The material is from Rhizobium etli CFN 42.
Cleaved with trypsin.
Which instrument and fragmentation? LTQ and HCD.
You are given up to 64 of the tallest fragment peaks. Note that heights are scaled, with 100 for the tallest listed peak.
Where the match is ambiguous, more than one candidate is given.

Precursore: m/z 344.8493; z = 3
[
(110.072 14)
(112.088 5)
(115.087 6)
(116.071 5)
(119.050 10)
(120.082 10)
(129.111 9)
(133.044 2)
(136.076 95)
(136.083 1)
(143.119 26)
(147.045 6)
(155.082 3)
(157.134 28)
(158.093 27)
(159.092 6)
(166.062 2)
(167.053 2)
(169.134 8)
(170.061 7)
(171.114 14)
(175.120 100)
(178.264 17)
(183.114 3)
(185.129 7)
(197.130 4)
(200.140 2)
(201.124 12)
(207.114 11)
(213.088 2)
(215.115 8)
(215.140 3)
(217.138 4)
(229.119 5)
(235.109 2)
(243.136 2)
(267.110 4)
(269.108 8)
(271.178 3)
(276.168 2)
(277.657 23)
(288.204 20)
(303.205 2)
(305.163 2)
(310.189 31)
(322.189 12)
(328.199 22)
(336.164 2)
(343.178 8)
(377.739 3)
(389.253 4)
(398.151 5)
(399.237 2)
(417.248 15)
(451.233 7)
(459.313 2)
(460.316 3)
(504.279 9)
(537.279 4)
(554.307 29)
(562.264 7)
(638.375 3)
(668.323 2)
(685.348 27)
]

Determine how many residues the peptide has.
Number of residues: 8.

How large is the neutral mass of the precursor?
1031.526 Da = 3 × (m/z − 1.00728).

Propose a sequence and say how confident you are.
YAIMHELR, 99%

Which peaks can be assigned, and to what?
- 110.072: immonium H
- 112.088: immonium R-17
- 136.076: immonium Y
- 157.134: internal AI-28
- 158.093: y_1-17
- 175.120: y_1
- 185.129: internal AI
- 207.114: a_2
- 215.140: internal EL-28
- 229.119: y_5^3
- 235.109: b_2
- 243.136: internal EL
- 267.110: internal HE
- 269.108: internal MH
- 271.178: y_2-17
- 277.657: y_4^2
- 288.204: y_2
- 343.178: y_5^2
- 398.151: internal MHE
- 399.237: y_3-18
- 417.248: y_3
- 537.279: y_4-17
- 554.307: y_4
- 668.323: y_5-17
- 685.348: y_5